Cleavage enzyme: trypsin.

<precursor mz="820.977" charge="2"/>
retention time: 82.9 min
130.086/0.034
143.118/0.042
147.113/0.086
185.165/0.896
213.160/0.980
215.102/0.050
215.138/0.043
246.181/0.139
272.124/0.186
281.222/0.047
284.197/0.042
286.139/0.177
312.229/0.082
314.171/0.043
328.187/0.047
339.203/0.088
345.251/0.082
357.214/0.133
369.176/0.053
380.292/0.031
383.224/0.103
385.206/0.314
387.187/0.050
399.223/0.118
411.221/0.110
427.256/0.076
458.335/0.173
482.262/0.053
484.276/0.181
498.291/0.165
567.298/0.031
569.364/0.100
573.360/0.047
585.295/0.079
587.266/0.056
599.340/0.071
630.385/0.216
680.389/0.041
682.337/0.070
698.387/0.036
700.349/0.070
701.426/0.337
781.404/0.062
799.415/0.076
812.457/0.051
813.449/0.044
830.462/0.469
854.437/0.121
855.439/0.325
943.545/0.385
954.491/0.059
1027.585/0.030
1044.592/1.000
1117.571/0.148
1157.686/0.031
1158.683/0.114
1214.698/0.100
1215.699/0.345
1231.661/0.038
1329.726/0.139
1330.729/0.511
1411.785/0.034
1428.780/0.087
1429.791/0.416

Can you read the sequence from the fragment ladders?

The 2+ precursor ion, m/z 820.977, has neutral mass 1639.939 Da.

y series, read from the C-terminus, starting from water plus a proton (19.018):
y1 147.113: +128.095 = K
y2 246.181: +99.068 = V
y3 345.251: +99.070 = V
y4 458.335: +113.084 = L/I
y5 573.360: +115.025 = D
y6 630.385: +57.025 = G
y7 701.426: +71.041 = A
y8 830.462: +129.036 = E
y9 943.545: +113.083 = L/I
y10 1044.592: +101.047 = T
y11 1157.686: +113.094 = L/I
y12 1214.698: +57.012 = G
y13 1329.726: +115.028 = D
y14 1428.780: +99.054 = V
Last y ion to MH+: 212.17 = possibly L/I + V

b series (read from the N-terminus; start 1.007, a proton):
b2 213.160: +212.153 = possibly L/I + V
b3 312.229: +99.069 = V
b4 427.256: +115.027 = D
b5 484.276: +57.020 = G

Combined: [212.153]VDGLTLEAGDLVVK. These steps give only the mass of each gap. L stands for leucine or isoleucine, which have the same mass.

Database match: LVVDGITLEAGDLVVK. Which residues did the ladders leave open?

The gap of 212.153 is LV, calculated 212.152.
Total: 1639.940 Da calculated, 1639.939 Da from the precursor.

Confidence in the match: 99%
Fragment ions: y10 1044.592, b2 213.160, a2 185.165, y8 830.462, y9 943.545, y7 701.426, int(VDGI) 385.206, y6 630.385, int(VDG) 272.124, b5 484.276, int(DGI) 286.139, y4 458.335, y2 246.181, y13 1329.726, y12 1214.698, y14 1428.780, y1 147.113, y3 345.251, b3 312.229, b4 427.256, y12-NH3++ 599.340, precursor-NH3++ 812.457, int(DGIT) 387.187, int(VD) 215.102, y5 573.360, int(DLV) 328.187, int(IT) 215.138, int(VVD) 314.171, b7-H2O 680.389, y14-NH3 1411.785, y1-NH3 130.086, y11 1157.686